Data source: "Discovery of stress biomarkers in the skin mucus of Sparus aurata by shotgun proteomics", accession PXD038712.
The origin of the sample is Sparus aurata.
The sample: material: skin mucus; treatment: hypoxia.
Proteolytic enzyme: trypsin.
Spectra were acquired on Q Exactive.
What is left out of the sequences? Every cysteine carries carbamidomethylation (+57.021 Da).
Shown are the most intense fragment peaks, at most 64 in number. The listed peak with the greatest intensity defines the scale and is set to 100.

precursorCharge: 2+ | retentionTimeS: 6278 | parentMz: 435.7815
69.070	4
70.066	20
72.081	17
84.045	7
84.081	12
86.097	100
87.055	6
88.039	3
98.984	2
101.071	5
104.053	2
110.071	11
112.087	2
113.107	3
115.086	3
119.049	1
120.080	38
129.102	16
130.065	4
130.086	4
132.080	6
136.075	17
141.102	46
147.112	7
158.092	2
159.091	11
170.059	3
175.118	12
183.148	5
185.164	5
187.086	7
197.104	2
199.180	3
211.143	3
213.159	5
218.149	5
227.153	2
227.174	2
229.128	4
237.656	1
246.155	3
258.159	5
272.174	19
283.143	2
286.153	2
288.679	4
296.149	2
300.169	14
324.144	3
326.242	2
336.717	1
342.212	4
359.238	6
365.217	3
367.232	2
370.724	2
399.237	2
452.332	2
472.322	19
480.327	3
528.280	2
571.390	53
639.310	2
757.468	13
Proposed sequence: IWVILAR - 95%
Formula: C43H71N11O8 | Precursor mass error: -0.3 ppm | Cleavages seen: 6 of 6 | Order taken from the database: none
Assignments: 175.118 y1 | 246.155 y2 | 359.238 y3 | 472.322 y4 | 571.390 y5 | 757.468 y6 | 300.169 b2 | 399.237 b3 | 158.092 y1-NH3 | 229.128 y2-NH3 | 342.212 y3-NH3 | 370.724 y6-NH3++ | 272.174 a2 | 185.164 int(VI-CO) | 199.180 int(IL-CO) | 213.159 int(VI) | 227.174 int(IL) | 258.159 int(WV-CO) | 286.153 int(WV) | 326.242 int(VIL) | 72.081 immonium V | 86.097 immonium L/I | 112.087 immonium R-NH3 | 159.091 immonium W